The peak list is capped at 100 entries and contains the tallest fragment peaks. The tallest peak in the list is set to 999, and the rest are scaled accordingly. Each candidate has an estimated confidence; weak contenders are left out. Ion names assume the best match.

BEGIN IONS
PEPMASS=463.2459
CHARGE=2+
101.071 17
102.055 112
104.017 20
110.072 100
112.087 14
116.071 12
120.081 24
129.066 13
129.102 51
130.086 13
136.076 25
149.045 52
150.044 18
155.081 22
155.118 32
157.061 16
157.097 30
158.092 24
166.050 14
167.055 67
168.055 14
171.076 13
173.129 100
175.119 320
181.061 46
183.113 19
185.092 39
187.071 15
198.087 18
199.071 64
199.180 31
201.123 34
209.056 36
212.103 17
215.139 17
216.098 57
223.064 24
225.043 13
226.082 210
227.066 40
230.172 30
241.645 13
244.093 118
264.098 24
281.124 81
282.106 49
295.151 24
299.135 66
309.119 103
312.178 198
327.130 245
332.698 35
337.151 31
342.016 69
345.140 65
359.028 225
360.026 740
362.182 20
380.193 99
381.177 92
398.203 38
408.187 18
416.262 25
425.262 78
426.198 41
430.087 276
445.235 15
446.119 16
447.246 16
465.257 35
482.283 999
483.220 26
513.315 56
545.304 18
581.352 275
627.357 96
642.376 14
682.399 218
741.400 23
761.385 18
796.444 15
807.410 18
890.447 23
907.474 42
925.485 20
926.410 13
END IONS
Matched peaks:
175.119  y1 +R
312.178  y2 +H
425.262  y3 +L
482.283  y4 +G
241.645  y4(2+)
581.352  y5 +V
682.399  y6 +T
796.444  y7 +N
244.093  b2 +EN
345.140  b3 +T
158.092  y1-NH3
295.151  y2-NH3
465.257  y4-NH3
332.698  y6-H2O(2+)
226.082  b2-H2O
227.066  b2-NH3
327.130  b3-H2O
426.198  b4-H2O
483.220  b5-H2O
102.055  a1
216.098  a2
925.485  precursor
129.102  int VG-CO
157.097  int VG
173.129  int TV-CO
183.113  int TV-H2O
201.123  int TV
110.072  imm H
112.087  imm R-NH3
Best candidate: ENTVGLHR (confidence 99%)
Modified residues: none | Precursor error: -0.5 ppm | Explained intensity: 54% | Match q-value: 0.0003 | From protein: Mitochondrial-processing peptidase subunit alpha (Pmpca, Q9DC61) | Residues: 215-222 | Neutral mass: 924.477 Da | Residues the ladder does not order: none

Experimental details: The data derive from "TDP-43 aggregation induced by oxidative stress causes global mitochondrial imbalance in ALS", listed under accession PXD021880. organism=Mus musculus. Protease for the digest: trypsin. Instrument = Q Exactive HF. The software merged each recognised isotope cluster into one peak at charge 1.